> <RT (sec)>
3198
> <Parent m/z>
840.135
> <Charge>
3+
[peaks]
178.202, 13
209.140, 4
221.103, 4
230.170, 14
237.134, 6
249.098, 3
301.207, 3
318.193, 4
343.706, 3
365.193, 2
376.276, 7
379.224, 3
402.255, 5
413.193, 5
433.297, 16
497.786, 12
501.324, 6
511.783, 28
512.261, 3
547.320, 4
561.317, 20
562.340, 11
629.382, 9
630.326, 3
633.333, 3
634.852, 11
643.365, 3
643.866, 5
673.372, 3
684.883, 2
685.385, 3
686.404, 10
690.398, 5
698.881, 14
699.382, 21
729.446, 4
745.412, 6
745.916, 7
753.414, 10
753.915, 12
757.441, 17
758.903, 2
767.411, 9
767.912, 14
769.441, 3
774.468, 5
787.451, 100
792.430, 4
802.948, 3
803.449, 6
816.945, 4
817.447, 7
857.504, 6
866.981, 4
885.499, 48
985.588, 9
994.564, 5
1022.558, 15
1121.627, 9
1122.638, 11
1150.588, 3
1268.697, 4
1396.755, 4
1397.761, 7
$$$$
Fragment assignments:
ion	m/z
y1 +K[TMT6plex]	376.276
y2 +G	433.297
y3 +E	562.340
y4 +Q	690.398
y5 +P	787.451
y7 +VV	985.588
y8 +H	1122.638
y12^2+	817.447
b1 +[TMT6plex]-A	301.207
b2 +T	402.255
b3 +V	501.324
b4 +Q	629.382
b5 +G	686.404
b6 +A	757.441
b7 +Q	885.499
b8 +H	1022.558
b8^2+	511.783
b9 +V	1121.627
b9^2+	561.317
b10 +F	1268.697
b10^2+	634.852
b11 +Q	1396.755
b11^2+	698.881
b12^2+ +H	767.411
b13^2+ +V	816.945
y4-17	673.372
y5-18	769.441
b12-17^2+	758.903
a6	729.446
a7	857.504
a8	994.564
internal HV-28	209.140
internal HV	237.134
internal QHV	365.193
internal FQH	413.193
internal QHVF	512.261
cleaved tag	230.170
b11^2+ 13C	699.382
b12^2+ 13C	767.912
Ranking: {"[TMT6plex]-ATVQGAQHVFQHVVPQEGK[TMT6plex]": "firm, 99%"}
Formula: C107[13C]8H182N30[15N]2O31
Calculated monoisotopic mass: 2517.3858 Da
Intensity explained: 78%
Protein: Bleomycin hydrolase (Blmh, Q8R016)
Stretches of unproven order: none

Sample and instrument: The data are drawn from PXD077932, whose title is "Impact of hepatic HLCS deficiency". Derived from Mus musculus. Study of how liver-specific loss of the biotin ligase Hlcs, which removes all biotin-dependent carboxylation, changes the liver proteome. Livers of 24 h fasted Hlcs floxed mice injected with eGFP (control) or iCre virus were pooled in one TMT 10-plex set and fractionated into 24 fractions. Conditions of this sample: run type: fraction series; material: liver; genotype: Hlcs floxed; time: 24 h fasted; tmt mix: eGFP-injected control and iCre-injected Hlcs liver knockout; fraction: 8. For digestion, trypsin was used. Mass spectrometer: Orbitrap Fusion Lumos. Fragmentation method: HCD.